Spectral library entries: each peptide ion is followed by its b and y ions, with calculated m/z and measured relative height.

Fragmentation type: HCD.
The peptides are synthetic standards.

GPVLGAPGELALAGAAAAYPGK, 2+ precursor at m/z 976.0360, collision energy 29
147.113 (13) y1
155.081 (25) b2
254.150 (56) b3
301.187 (95) y3
367.234 (12) b4
424.255 (8) b5
464.250 (26) y4
495.293 (99) b6
535.287 (9) y5
592.345 (14) b7
606.325 (13) y6
677.362 (18) y7
728.893 (23) y16++
805.420 (35) y9
876.457 (30) y10
891.493 (9) b10
989.541 (20) y11
1060.579 (23) y12
1173.663 (13) y13
1456.779 (100) y16
1527.817 (12) y17
1584.838 (23) y18

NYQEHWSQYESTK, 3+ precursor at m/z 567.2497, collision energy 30
147.113 (60) y1
248.160 (32) y2
278.114 (34) b2
335.193 (76) y3
464.235 (48) y4
583.267 (69) y9++
627.298 (93) y5
647.789 (41) y10++
711.818 (44) y11++
755.357 (37) y6
793.350 (56) y12++
842.389 (100) y7
1028.468 (66) y8
1165.527 (10) y9

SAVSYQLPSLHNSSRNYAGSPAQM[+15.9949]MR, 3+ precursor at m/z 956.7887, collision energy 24
159.076 (10) b2
175.119 (16) y1
258.145 (16) b3
345.177 (10) b4
636.299 (15) b6
786.356 (6) y14++
843.378 (18) y15++
893.397 (13) y8
911.907 (18) y16++
988.485 (6) b18++
1060.492 (100) y19++
1060.511 (100) b20++
1117.034 (28) y20++
1127.497 (10) y10
1144.556 (5) b22++
1181.063 (19) y21++
1183.611 (8) b11
1241.540 (14) y11
1262.595 (7) y22++
1306.111 (16) y23++

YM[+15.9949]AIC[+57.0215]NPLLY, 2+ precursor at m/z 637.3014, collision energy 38
182.081 (56) y1
295.165 (29) y2
311.106 (24) b2
382.143 (35) b3
495.227 (49) b4
655.258 (24) b5
769.301 (100) b6

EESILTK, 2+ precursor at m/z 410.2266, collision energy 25
147.113 (22) y1
248.160 (53) y2
259.092 (5) b2
281.184 (5) y5++
361.245 (100) y3
474.329 (14) y4
561.361 (59) y5
690.403 (5) y6

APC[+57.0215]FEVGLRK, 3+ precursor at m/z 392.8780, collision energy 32
147.113 (4) y1
169.097 (7) b2
208.653 (2) y3++
237.163 (10) y4++
286.698 (11) y5++
303.214 (7) y2
329.128 (9) b3
351.219 (1) y6++
416.298 (11) y3
424.753 (6) y7++
473.319 (100) y4
476.196 (6) b4
504.768 (20) y8++
553.295 (11) y9++
572.388 (36) y5
605.239 (7) b5
701.430 (29) y6
848.499 (21) y7
1008.530 (11) y8

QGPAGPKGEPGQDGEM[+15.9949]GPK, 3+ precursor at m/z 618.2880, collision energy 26
147.113 (1) y1
186.087 (12) b2
244.166 (2) y2
283.140 (14) b3
301.187 (4) y3
354.177 (2) b4
375.160 (5) y7++
411.199 (2) b5
411.709 (4) b9++
439.190 (8) y8++
448.222 (3) y4
460.235 (5) b10++
488.746 (9) b11++
516.227 (100) y10++
552.775 (7) b12++
577.265 (3) y5
609.259 (3) y12++
610.289 (4) b13++
634.286 (23) y6
721.833 (14) y14++
749.313 (51) y7
750.343 (35) y15++
785.862 (5) y16++
822.410 (13) b9
834.388 (37) y17++
862.899 (9) y18++
877.372 (9) y8
934.393 (8) y9
976.485 (2) b11
1031.446 (7) y10
1217.510 (1) y12

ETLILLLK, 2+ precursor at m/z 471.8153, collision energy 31
147.113 (27) y1
231.098 (8) b2
260.197 (44) y2
300.228 (2) y5++
344.182 (2) b3
356.770 (2) y6++
373.281 (36) y3
486.365 (100) y4
599.449 (56) y5
712.533 (33) y6
813.581 (4) y7

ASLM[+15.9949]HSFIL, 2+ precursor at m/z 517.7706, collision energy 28
132.102 (69) y1
159.076 (9) b2
245.186 (46) y2
395.681 (12) b7++
452.223 (9) b8++
616.345 (5) y5
643.287 (12) b6
763.381 (12) y6
790.355 (100) b7
876.465 (13) y7
903.439 (55) b8
963.497 (8) y8